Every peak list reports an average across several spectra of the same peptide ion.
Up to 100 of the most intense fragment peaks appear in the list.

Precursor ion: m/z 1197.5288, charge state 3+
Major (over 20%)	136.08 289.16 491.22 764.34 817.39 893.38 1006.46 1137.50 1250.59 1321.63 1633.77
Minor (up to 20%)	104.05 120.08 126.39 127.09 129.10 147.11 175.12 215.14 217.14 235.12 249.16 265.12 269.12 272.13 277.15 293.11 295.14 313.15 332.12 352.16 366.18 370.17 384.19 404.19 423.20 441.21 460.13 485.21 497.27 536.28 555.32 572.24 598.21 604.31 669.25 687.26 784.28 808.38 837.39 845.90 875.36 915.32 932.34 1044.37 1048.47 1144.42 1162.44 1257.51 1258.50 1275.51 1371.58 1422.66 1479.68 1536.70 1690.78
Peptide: GVGGDDDANMETIIYEGYGPGGTAIMIEC(cam)LSDNR
Conf.: 99%
Competing matches: none
Theoretical neutral mass: 3589.5647 Da; Matched intensity: 87%; Bond coverage: 20 of 33; Source protein: Probable transcriptional regulatory protein YebC (yebC, P0A8A0); Protein positions: 73-106; Protein's organism: Escherichia coli; Order not fixed by the main ion series: G1-A8, N9-M10, E11-T12, I14-Y18
Peak annotations:
mz,ion
104.05,Imm-M
129.10,a2
136.08,Imm-Y
175.12,y1
215.14,internal-TI
249.16,internal-IY-CO
265.12,internal-YE-CO
269.12,internal-GPGG
272.13,y2-NH3
277.15,internal-IY
289.16,y2
293.11,internal-YE
313.15,internal-PGGT
384.19,internal-PGGTA
404.19,y3
491.22,y4
497.27,internal-PGGTAI
598.21,b7-H2O
604.31,y5
669.25,b8-H2O
687.26,b8
764.34,y6
784.28,b9-NH3
808.38,y15-H2O^2
817.39,y15^2
837.39,y16-NH3^2
845.90,y16^2
875.36,y7-H2O
893.38,y7
915.32,b10-NH3
932.34,b10
1006.46,y8
1044.37,b11-NH3
1137.50,y9
1144.42,b12-H2O
1162.44,b12
1250.59,y10
1257.51,b13-H2O
1258.50,b13-H2O iso1
1275.51,b13
1321.63,y11
1371.58,b14-NH3
1422.66,y12
1479.68,y13
1536.70,y14
1633.77,y15
1690.78,y16

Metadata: Sample origin: Escherichia coli. Fragmented by HCD.